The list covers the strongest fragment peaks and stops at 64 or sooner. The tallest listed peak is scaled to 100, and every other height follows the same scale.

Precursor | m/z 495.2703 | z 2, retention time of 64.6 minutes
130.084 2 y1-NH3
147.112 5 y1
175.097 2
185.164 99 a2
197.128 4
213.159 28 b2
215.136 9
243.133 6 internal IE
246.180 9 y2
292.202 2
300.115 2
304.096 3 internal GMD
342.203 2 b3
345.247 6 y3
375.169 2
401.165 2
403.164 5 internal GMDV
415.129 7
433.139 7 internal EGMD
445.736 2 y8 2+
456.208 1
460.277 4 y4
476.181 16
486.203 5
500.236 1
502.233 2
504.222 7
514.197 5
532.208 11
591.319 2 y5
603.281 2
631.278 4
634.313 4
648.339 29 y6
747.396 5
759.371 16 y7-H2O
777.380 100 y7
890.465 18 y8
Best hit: VIEGMDVVK, probability 99%
Monoisotopic mass: 988.5263 Da; Intensity explained: 79%; Bonds covered: 8 of 8; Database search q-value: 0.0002

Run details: Source organism: Heligmosomoides polygyrus bakeri. Sample conditions: material: excretory-secretory products; time: L4 stage (6 days post infection). Peptides were generated by digestion with trypsin. The measurements were made on LTQ Orbitrap Elite.